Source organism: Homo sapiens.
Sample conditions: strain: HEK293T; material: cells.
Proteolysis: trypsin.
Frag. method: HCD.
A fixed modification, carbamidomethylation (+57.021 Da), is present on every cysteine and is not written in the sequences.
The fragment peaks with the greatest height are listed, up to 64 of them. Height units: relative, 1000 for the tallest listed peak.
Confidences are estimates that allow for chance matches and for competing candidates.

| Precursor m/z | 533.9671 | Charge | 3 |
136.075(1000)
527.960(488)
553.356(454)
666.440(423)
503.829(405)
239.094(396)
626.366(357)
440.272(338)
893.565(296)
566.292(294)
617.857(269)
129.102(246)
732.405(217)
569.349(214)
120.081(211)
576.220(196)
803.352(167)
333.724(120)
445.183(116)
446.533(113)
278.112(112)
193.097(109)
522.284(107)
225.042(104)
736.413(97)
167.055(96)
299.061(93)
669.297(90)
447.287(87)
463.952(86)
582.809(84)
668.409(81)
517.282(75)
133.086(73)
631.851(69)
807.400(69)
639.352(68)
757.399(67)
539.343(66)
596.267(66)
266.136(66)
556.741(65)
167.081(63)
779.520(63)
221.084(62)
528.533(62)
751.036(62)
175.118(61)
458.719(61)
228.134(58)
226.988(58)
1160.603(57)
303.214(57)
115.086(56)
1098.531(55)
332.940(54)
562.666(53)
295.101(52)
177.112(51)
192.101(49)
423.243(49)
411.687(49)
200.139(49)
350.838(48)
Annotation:
303.21,y2 +RK
440.27,y3 +H
553.36,y4 +I
666.44,y5 +L
333.72,y5²⁺
779.52,y6 +L
893.57,y7 +N
447.29,y7²⁺
503.83,y8²⁺ +L
569.35,y9²⁺ +M
626.37,y10²⁺ +N
736.41,y12²⁺ +GY
1160.60,b10
129.10,y1-H2O
423.24,y3-NH3
617.86,y10-NH3²⁺
445.18,b4-H2O
576.22,b5-H2O
803.35,b7-H2O
527.96,parent-H2O³⁺
200.14,internal LN-CO
228.13,internal LN
278.11,internal YN
136.08,imm Y
Proposed peptides:
1) QGYNMLNLLIHRK, 0.99
Chemical formula: C71H118N22O18S
Calculated monoisotopic mass: 1598.8715 Da
Precursor mass error: +5.0 ppm
Bond coverage: 10 of 12
Taxon: Homo sapiens